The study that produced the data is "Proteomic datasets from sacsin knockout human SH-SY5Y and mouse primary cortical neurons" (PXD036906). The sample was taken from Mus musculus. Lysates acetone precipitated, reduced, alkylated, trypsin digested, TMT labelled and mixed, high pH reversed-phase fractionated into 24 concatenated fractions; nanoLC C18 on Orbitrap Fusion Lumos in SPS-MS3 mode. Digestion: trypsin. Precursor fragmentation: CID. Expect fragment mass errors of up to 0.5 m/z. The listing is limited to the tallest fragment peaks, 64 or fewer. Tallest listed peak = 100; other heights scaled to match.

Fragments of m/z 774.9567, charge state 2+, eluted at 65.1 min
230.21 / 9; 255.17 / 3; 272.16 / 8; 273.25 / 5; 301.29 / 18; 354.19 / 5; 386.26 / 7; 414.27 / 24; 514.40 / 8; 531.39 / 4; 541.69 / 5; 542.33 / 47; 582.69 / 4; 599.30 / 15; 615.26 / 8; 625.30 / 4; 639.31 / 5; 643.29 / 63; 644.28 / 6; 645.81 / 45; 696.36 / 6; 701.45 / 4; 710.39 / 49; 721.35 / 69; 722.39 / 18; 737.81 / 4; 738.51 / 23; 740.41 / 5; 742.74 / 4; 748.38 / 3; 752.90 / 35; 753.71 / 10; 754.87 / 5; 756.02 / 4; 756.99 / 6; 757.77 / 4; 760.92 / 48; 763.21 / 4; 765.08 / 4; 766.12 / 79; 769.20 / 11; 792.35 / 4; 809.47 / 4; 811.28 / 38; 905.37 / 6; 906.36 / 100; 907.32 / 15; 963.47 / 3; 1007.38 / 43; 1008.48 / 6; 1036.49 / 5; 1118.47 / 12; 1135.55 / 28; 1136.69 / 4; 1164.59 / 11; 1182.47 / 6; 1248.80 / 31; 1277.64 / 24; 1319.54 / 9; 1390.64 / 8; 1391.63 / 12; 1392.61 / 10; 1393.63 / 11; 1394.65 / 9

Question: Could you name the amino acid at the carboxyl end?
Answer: Arginine, i.e. R.

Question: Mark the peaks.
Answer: 255.17 is y2-NH3, 272.16 is y2, 301.29 is b1, 386.26 is a2, 414.27 is b2, 514.40 is a3, 542.33 is b3, 615.26 is a4, 625.30 is b4-H2O, 643.29 is b4, 644.28 is b4 13C, 721.35 is y6-NH3, 738.51 is y6, 740.41 is b5, 766.12 is precursor-H2O++, 792.35 is y7-NH3, 809.47 is y7, 811.28 is b6, 906.36 is y8, 907.32 is y8 13C, 1007.38 is y9, 1008.48 is y9 13C, 1036.49 is b8, 1118.47 is y10-NH3, 1135.55 is y10, 1164.59 is b9, 1248.80 is y11, 1277.64 is b10

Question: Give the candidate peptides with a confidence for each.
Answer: (+229.16)-ALQTPAPQQIPR
Match confidence: 99%

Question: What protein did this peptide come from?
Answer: Eukaryotic translation initiation factor 4 gamma, 3 (Eif4g3, A0AAA9WW03), residues 203 to 214.

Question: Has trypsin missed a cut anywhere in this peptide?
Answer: Zero missed sites.

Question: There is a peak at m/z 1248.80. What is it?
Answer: Identity of m/z 1248.80: y11 - the last 11 residues (LQTPAPQQIPR), charge 1+.